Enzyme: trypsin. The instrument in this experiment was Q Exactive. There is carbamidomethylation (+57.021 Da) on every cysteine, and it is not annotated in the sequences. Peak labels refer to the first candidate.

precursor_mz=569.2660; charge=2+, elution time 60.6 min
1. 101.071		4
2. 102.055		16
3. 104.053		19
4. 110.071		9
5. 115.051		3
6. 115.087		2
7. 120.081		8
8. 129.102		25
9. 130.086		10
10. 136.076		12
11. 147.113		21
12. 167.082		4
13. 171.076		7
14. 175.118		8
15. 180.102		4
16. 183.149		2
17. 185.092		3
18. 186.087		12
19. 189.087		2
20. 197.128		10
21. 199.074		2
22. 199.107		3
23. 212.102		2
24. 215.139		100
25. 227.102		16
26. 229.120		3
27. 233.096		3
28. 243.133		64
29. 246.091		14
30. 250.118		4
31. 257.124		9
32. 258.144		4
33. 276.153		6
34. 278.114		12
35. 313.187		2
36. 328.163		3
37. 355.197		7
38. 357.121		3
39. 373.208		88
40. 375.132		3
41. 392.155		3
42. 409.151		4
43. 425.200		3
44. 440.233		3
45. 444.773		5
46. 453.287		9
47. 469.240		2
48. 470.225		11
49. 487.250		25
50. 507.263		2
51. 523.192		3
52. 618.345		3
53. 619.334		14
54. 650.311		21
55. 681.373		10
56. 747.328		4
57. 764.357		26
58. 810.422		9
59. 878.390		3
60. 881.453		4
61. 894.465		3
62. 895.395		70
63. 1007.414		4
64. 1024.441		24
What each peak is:
- y(1) +K, 147.11
- y(2) +E, 276.15
- y(3) +P, 373.21
- y(4) +N, 487.25
- y(5) +Y, 650.31
- y(6) +N, 764.36
- y(7) +M, 895.40
- y(8) +E, 1024.44
- b(2) +LE, 243.13
- y(1)-H2O, 129.10
- y(1)-NH3, 130.09
- y(2)-H2O, 258.14
- y(3)-H2O, 355.20
- y(4)-H2O, 469.24
- y(4)-NH3, 470.23
- y(8)-NH3, 1007.41
- a(2), 215.14
- int(PE-CO), 199.11
- int(NP), 212.10
- int(PE), 227.10
- int(MN), 246.09
- int(NY-CO), 250.12
- int(NY), 278.11
- int(EMN-H2O), 357.12
- int(EMN), 375.13
- int(NYN), 392.16
- int(MNY), 409.15
- int(MNYN), 523.19
- imm(E), 102.06
- imm(M), 104.05
- imm(Y), 136.08
Best hit: LEMNYNPEK 0.99
PTMs: none
Error: +0.2 ppm
Share of listed intensity explained: 78%
Bonds covered: 8 of 8
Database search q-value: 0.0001
Precursor neutral mass: 1136.517 Da